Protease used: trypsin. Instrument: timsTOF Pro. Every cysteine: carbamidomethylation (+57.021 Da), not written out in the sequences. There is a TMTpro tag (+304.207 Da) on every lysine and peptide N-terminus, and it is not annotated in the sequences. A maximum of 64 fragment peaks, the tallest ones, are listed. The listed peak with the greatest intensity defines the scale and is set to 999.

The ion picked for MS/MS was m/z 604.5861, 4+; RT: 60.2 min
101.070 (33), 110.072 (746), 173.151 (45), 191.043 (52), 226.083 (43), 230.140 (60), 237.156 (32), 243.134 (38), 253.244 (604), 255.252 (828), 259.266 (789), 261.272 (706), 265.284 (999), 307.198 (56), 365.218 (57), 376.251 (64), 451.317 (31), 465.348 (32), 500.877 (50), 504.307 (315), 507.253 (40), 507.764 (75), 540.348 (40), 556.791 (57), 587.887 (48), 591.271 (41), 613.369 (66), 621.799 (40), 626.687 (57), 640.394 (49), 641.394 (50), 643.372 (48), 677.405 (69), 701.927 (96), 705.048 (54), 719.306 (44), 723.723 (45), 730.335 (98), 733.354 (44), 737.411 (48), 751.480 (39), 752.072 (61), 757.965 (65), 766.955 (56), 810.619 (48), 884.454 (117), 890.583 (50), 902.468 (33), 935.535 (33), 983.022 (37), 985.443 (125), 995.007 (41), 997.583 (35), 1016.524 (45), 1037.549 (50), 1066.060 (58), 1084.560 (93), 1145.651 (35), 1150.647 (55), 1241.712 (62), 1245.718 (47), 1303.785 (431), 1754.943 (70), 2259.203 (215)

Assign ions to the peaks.
101.07 -> imm(Q) | 110.07 -> imm(H) | 376.25 -> b1 | 451.32 -> y1 | 504.31 -> b2 | 507.25 -> b6++ | 556.79 -> b7++ | 587.89 -> y4++ | 613.37 -> a3 | 701.93 -> y6++ | 983.02 -> b11++ | 1303.79 -> y5

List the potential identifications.
AQHEDQVEQYKK
Confidence in the match: 90%

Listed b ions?
b1, b2, b6, b7 and b11.

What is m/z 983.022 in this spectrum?
m/z: 983.022 | Ion: b11++ | Description: the first 11 residues (AQHEDQVEQYK), charge 2+